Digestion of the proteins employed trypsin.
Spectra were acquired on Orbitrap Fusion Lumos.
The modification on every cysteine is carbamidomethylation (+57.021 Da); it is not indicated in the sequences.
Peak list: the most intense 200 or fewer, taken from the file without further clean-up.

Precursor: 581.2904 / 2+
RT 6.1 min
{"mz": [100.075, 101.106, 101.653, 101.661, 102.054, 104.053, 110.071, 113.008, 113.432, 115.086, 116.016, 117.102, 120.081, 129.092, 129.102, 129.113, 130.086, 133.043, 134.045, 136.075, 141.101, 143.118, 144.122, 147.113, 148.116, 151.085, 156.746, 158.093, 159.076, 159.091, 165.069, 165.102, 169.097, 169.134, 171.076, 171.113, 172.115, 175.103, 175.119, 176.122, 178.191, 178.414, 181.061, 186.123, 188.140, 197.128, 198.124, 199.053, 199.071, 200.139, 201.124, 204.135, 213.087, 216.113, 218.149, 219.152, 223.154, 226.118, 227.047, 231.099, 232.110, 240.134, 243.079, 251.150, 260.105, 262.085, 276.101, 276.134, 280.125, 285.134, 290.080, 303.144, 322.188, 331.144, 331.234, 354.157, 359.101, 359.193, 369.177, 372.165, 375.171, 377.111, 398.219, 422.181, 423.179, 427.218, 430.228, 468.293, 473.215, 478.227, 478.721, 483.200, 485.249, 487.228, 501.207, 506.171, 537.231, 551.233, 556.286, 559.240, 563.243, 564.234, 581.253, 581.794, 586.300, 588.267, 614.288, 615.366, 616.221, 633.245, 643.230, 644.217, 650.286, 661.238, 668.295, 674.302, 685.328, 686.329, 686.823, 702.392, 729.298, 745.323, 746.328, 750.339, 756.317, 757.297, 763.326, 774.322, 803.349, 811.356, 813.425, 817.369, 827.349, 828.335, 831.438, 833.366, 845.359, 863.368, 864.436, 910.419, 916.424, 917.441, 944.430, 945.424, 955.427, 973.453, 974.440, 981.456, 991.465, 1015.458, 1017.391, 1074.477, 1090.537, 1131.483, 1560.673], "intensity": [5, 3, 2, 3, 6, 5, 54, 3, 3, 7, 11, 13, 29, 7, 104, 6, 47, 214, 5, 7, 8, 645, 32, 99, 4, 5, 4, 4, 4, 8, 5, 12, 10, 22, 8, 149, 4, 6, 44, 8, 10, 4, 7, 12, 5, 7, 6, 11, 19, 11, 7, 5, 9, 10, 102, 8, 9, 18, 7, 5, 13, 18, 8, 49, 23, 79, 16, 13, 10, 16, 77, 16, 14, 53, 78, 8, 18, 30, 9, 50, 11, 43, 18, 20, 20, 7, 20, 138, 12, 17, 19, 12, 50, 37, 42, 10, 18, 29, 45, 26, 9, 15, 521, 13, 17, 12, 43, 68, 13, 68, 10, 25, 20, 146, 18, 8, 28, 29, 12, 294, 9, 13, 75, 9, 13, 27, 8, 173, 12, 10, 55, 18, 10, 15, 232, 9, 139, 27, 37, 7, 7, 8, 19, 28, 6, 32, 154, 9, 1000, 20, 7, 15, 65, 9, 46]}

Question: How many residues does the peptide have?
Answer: Length: 10 residues.

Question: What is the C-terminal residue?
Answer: Lysine [K].

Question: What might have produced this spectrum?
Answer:
  AVCESFHLAK (99%)

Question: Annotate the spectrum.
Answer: immonium K at 101.106, immonium E at 102.054, immonium H at 110.071, immonium F at 120.081, y1-H2O at 129.102, y1-NH3 at 130.086, immonium C(cam) at 133.043, immonium C(cam) 13C at 134.045, a2 at 143.118, a2 13C at 144.122, y1 at 147.113, y1 13C at 148.116, b2 at 171.113, b2 13C at 172.115, y2-H2O at 200.139, y2-NH3 at 201.124, y2 at 218.149, y2 13C at 219.152, internal HL-CO at 223.154, internal VC-CO at 232.110, internal HL at 251.150, internal VC at 260.105, internal CE-CO at 262.085, internal FH at 285.134, internal CE at 290.080, a3 at 303.144, internal HLA at 322.188, b3 at 331.144, y3 at 331.234, internal SFH-H2O at 354.157, internal CES-H2O at 359.101, internal SFH at 372.165, internal CES at 377.111, internal FHL at 398.219, y4 at 468.293, internal SFHL at 485.249, y8-H2O++ at 487.228, internal ESFH at 501.207, y5 at 615.366, y6 at 702.392, y7-H2O at 813.425, y7 at 831.438, b8 at 944.430, y8-H2O at 973.453, y8-NH3 at 974.440, y8 at 991.465, b9 at 1015.458, y9 at 1090.537

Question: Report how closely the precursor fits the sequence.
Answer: Theoretical m/z 581.2897; mass error +1.2 ppm.

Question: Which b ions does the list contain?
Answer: b2, b3, b8 and b9.